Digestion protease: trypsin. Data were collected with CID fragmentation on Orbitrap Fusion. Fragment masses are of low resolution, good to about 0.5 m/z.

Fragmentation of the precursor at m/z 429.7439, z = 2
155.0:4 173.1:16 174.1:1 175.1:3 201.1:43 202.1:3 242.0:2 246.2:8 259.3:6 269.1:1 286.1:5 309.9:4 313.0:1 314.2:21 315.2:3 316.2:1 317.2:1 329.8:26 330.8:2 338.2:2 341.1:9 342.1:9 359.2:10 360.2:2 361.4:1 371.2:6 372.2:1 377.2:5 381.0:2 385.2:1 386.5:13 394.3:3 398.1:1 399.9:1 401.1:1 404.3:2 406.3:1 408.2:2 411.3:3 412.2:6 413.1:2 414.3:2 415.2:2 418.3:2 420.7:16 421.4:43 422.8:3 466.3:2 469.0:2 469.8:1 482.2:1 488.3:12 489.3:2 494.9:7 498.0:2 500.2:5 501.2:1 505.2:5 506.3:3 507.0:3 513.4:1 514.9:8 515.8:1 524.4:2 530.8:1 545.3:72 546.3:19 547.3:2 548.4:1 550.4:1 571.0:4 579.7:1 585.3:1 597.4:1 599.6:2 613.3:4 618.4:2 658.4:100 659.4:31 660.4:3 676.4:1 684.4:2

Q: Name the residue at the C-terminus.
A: Arginine (R).

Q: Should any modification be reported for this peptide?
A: Modifications to report: none.

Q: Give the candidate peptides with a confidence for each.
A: AEIGELAR (firm, 99%)

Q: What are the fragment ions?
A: a2 173.1, y1 175.1, b2 201.1, y2 246.2, b3 314.2, y6²⁺ 329.8, y3 359.2, y3+i 360.2, b4 371.2, b4+i 372.2, prec-H2O²⁺ 420.7, y4 488.3, y4+i 489.3, b5 500.2, b5+i 501.2, y5 545.3, y5+i 546.3, b6 613.3, y6 658.4, y6+i 659.4, b7 684.4

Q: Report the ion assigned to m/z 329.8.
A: The identity of the m/z 329.8 peak is y6²⁺: the last 6 residues (IGELAR), charge 2+.